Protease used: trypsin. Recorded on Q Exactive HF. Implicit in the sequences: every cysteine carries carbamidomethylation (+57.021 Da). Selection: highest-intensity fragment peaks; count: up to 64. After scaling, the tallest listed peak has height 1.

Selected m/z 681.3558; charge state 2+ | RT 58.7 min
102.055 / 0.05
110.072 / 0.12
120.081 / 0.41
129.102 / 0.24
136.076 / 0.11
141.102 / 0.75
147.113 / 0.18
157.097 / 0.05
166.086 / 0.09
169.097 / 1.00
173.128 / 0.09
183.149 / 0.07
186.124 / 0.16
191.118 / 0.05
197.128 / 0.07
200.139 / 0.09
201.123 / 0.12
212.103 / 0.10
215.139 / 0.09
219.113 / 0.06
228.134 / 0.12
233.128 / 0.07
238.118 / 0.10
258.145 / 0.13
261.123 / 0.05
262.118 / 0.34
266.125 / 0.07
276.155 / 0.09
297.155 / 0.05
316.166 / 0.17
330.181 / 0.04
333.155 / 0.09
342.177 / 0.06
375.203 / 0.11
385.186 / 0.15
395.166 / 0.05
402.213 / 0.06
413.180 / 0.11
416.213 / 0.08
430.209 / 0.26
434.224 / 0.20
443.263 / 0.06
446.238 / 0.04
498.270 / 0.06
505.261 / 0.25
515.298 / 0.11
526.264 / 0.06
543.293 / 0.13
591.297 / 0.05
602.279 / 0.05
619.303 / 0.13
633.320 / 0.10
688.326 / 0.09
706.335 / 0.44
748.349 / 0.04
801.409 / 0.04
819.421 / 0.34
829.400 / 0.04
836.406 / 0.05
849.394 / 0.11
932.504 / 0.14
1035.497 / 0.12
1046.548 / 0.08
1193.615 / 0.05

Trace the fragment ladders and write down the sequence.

Precursor record: m/z 681.3558 | charge 2+ | neutral mass 1360.697 Da.

The y ions, taken from the C-terminus, build up from water plus a proton (19.018):
y1 147.113: +128.095 = K
y2 276.155: +129.042 = E
y4 434.224: +158.069 = a gap (could be A + S, or G + T, in either order)
y5 505.261: +71.037 = A
y6 619.303: +114.042 = N
y7 706.335: +87.032 = S
y8 819.421: +113.086 = L/I
y9 932.504: +113.083 = L/I
y10 1046.548: +114.044 = N
y11 1193.615: +147.067 = F
From the final y ion to the full peptide (MH+): 168.09 = a gap (could be A + P, in either order)

b series, read from the N-terminus, starting from a proton (1.007):
b2 169.097: +168.090 = a gap (could be A + P, in either order)
b3 316.166: +147.069 = F
b4 430.209: +114.043 = N
b5 543.293: +113.084 = L/I

Partial sequence: <168.090>FNLLSNA<158.069>EK. L = Leu or Ile.

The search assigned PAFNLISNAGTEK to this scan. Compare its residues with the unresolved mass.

The gap of 168.090 is PA, calculated 168.090.
The gap of 158.069 is GT, calculated 158.069.
Total: 1360.699 Da calculated, 1360.697 Da from the precursor.

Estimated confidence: 0.99
Identified fragments: 147.113: y1; 276.155: y2; 434.224: y4; 505.261: y5; 619.303: y6; 706.335: y7; 819.421: y8; 932.504: y9; 1046.548: y10; 1193.615: y11; 169.097: b2; 316.166: b3; 430.209: b4; 543.293: b5; 129.102: y1-H2O; 258.145: y2-H2O; 416.213: y4-H2O; 602.279: y6-NH3; 688.326: y7-H2O; 801.409: y8-H2O; 413.180: b4-NH3; 526.264: b5-NH3; 141.102: a2; 402.213: a4; 515.298: a5; 173.128: IS-CO internal; 191.118: AF-CO internal; 200.139: NL-CO internal; 201.123: IS internal; 219.113: AF internal; 228.134: NL internal; 262.118: FN internal; 333.155: AFN internal; 375.203: FNL internal; 446.238: AFNL internal; 102.055: immonium E; 120.081: immonium F